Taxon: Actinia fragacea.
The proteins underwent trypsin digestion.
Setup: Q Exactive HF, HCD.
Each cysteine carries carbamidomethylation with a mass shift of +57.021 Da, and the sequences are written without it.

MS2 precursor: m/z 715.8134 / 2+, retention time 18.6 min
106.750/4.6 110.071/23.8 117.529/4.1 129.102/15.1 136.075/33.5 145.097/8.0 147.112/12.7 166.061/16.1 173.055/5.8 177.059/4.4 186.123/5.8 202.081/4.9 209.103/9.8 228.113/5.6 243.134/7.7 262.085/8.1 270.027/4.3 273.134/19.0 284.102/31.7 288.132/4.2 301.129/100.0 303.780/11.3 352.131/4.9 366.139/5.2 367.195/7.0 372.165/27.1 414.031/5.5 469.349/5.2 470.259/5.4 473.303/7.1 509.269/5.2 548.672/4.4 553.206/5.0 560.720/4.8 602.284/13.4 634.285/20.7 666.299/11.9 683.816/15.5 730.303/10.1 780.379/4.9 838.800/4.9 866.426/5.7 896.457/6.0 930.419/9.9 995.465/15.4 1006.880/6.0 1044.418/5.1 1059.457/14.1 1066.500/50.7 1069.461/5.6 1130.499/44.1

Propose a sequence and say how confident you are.
YHAESISM(+15.99)EGYK
Posterior probability: 99%

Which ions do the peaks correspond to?
110.071 [imm. H]; 129.102 [y1-H2O]; 136.075 [imm. Y]; 147.112 [y1]; 209.103 [HA internal]; 273.134 [a2]; 301.129 [b2]; 367.195 [y3]; 372.165 [b3]; 602.284 [y11-CH4SO++]; 634.285 [y11++]; 683.816 [prec-CH4SO++]; 730.303 [y6]; 866.426 [y8-CH4SO]; 930.419 [y8]; 995.465 [y9-CH4SO]; 1059.457 [y9]; 1066.500 [y10-CH4SO]; 1130.499 [y10]

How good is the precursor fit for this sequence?
Taking 715.8165 as the calculated m/z, the error equals -4.3 ppm.

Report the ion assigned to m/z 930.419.
For m/z 930.419, the assignment is y8: the last 8 residues (SISMEGYK), charge 1+.

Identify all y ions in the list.
y1, y3, y6, y8, y9, y10 and y11.

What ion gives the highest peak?
The ion b2 gives the peak at m/z 301.129; it corresponds to the first 2 residues (YH), charge 1+.